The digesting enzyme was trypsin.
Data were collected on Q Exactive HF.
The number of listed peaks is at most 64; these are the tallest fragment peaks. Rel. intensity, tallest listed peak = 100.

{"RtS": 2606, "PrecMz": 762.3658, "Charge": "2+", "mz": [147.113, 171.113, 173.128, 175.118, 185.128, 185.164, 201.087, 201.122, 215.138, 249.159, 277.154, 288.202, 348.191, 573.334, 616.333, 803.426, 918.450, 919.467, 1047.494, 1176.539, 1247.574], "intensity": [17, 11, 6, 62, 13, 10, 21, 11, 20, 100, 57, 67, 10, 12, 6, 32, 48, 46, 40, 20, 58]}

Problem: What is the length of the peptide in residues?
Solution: It contains 13 residues.

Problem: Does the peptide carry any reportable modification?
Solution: None.

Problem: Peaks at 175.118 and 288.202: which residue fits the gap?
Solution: The residue matching the gap of 113.084 is leucine or isoleucine (L/I), residue mass 113.084.

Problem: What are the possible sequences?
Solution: YLAEEDTEGLDIR
Match confidence: 0.99
Other contenders: none in contention

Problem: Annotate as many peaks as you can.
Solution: y(1) +R 175.118 | y(2) +I 288.202 | y(5) +GLD 573.334 | y(7) +TE 803.426 | y(8) +D 918.450 | y(9) +E 1047.494 | y(10) +E 1176.539 | y(11) +A 1247.574 | b(2) +YL 277.154 | b(3) +A 348.191 | a(2) 249.159 | internal-GL 171.113 | internal-LA 185.128 | internal-AE 201.087